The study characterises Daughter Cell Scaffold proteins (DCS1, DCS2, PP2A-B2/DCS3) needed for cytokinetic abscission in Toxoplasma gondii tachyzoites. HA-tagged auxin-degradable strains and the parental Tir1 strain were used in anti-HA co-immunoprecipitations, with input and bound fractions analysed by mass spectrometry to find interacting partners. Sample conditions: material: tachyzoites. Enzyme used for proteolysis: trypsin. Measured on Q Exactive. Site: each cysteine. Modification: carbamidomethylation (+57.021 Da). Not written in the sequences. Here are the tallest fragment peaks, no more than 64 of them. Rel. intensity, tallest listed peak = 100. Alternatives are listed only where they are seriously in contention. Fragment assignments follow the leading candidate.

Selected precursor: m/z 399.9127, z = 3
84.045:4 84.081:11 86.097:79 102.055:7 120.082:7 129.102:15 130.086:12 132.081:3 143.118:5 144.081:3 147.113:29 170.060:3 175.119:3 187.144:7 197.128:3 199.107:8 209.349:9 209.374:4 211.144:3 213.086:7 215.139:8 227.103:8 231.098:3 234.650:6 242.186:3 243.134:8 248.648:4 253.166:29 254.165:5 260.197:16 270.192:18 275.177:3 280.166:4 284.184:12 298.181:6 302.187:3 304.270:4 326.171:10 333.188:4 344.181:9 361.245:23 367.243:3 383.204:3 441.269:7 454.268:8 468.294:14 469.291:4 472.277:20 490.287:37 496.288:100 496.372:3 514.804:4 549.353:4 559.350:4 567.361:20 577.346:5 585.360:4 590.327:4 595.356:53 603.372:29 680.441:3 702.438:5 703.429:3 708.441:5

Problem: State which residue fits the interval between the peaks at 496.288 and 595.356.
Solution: The difference is 99.068, which corresponds to valine (V), residue mass 99.068.

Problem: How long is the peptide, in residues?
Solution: Residue count: 10.

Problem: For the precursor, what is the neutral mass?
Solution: 1196.716 Da, where the mass equals 3 times (m/z − 1.00728).

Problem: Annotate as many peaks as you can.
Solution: 84.045 (immonium E-H2O), 84.081 (immonium K-NH3), 86.097 (immonium L/I), 102.055 (immonium E), 129.102 (y1-H2O), 130.086 (y1-NH3), 147.113 (y1), 175.119 (b3-H2O++), 187.144 (int TL-CO), 197.128 (int TL-H2O), 199.107 (int PE-CO), 213.086 (int ET-H2O), 215.139 (int TL), 227.103 (int PE), 231.098 (int ET), 242.186 (y2-H2O), 243.134 (int LE), 248.648 (b4++), 253.166 (b2-NH3), 260.197 (y2), 270.192 (b2), 298.181 (b5++), 302.187 (y5++), 326.171 (int PEV), 344.181 (int LET), 361.245 (y3), 367.243 (b3), 383.204 (int RPE), 468.294 (a4), 472.277 (y4-H2O), 490.287 (y4), 496.288 (b4), 567.361 (a5), 577.346 (b5-H2O), 585.360 (y5-H2O), 595.356 (b5), 603.372 (y5), 680.441 (a6), 702.438 (y6), 708.441 (b6)

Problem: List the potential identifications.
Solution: LRPEVLETLK
Chance of being right: 0.99